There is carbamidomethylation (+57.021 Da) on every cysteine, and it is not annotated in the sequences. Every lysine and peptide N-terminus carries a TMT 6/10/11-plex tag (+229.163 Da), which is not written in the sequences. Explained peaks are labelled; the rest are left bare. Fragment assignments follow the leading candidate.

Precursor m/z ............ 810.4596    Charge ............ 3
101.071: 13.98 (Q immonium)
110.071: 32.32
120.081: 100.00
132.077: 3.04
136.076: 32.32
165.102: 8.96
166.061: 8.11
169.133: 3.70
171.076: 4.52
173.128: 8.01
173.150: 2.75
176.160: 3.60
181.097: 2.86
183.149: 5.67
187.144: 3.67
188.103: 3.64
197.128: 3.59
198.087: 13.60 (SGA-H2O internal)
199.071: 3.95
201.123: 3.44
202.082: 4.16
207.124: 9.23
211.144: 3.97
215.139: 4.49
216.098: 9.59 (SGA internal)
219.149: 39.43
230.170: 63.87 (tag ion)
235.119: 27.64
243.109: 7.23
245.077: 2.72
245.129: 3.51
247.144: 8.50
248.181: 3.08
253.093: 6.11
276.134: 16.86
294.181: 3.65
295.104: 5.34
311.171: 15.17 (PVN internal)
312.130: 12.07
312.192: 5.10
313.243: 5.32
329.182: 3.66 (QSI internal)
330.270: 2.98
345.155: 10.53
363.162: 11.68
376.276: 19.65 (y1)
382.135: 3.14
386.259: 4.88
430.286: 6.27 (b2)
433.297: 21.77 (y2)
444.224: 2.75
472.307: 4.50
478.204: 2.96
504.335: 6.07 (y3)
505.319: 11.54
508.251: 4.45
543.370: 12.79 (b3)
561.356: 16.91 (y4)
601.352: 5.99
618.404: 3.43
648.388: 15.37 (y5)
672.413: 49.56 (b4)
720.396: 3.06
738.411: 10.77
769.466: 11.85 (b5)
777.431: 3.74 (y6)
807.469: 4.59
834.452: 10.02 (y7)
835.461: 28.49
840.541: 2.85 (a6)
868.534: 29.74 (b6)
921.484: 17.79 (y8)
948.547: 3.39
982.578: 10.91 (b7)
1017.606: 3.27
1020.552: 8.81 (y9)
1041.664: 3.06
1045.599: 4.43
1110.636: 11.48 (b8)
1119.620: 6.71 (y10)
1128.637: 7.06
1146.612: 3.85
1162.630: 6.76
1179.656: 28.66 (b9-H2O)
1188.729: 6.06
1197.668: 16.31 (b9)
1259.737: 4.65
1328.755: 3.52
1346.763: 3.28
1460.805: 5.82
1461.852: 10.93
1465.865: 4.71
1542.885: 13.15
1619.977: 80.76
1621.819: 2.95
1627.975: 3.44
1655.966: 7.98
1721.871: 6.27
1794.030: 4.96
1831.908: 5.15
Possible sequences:
#1 SLIEPVNQSIVVSGESGAGK (prob. 99%)
Mods: only the fixed ones | Elemental formula: C100[13C]8H183N25[15N]2O35 | Theoretical neutral mass: 2428.3579 Da | Precursor mass error: -0.4 ppm | Matched intensity: 37% | Cleavages seen: 18 of 19 | From protein: Unconventional myosin-XIX (MYO19, Q96H55) | Position in protein: 119-138 | Residues the ladder does not order: S1-L2

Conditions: The sample derives from Homo sapiens. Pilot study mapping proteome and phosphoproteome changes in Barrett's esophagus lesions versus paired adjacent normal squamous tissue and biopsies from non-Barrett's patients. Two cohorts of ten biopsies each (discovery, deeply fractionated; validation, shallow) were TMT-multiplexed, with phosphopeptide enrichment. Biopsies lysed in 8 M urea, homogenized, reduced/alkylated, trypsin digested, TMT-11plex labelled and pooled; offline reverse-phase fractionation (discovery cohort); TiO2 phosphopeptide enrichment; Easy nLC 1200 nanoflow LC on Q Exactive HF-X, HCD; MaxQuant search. Experimental condition: material: esophageal biopsy; multiplexed: Barrett's esophagus, paired adjacent normal and non-Barrett's control biopsies. Enzyme: trypsin. Instrument for these spectra: Q Exactive HF-X. Note that fragments of known charge are reported as if singly charged.